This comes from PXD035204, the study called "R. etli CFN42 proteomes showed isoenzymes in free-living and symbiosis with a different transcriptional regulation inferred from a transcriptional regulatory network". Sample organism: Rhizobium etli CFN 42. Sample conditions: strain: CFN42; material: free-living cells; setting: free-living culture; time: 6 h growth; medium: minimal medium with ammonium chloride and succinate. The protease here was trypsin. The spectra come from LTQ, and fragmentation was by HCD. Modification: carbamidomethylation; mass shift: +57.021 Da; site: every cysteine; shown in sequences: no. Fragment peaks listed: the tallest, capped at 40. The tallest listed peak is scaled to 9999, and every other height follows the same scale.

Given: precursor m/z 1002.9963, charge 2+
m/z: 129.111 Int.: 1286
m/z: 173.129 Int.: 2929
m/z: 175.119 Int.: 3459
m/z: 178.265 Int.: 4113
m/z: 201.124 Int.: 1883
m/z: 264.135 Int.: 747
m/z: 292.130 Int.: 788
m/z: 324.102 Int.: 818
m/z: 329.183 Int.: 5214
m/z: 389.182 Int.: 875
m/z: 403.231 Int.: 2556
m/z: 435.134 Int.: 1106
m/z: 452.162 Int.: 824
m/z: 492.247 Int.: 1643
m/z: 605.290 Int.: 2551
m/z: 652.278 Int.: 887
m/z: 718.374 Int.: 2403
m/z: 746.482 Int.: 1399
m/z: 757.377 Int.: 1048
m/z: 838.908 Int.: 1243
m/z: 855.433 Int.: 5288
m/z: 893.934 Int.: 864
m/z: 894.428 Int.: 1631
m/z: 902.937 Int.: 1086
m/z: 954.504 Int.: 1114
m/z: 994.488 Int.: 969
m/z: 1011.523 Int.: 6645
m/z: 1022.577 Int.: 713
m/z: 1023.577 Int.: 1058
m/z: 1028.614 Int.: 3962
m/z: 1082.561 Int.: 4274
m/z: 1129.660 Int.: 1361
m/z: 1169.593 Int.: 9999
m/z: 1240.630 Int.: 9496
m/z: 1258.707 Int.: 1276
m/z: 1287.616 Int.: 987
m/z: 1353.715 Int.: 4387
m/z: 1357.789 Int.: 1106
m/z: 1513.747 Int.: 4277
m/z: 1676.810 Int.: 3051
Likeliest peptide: SIQYCLASAGVHLSDIDR
Estimated confidence: secure
Modifications: only the fixed ones | Theoretical neutral mass: 2003.9735 Da | Matched intensity: 82% | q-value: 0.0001 | From protein: Carbamoyltransferase protein (RHE_PD00268, Q8KIP0) | Species: Rhizobium etli
Interpreted peaks: 173.129 -> a2, 175.119 -> y1, 201.124 -> b2, 264.135 -> int QY-CO, 292.130 -> int QY, 324.102 -> int YC, 329.183 -> b3, 403.231 -> y3, 452.162 -> int QYC, 492.247 -> b4, 605.290 -> y5, 652.278 -> b5, 718.374 -> y6, 757.377 -> y14²⁺, 838.908 -> y15²⁺, 855.433 -> y7, 893.934 -> y16-H2O²⁺, 894.428 -> y16-NH3²⁺, 902.937 -> y16²⁺, 954.504 -> y8, 994.488 -> precursor-NH3²⁺, 1011.523 -> y9, 1082.561 -> y10, 1169.593 -> y11, 1240.630 -> y12, 1287.616 -> b12, 1353.715 -> y13, 1513.747 -> y14, 1676.810 -> y15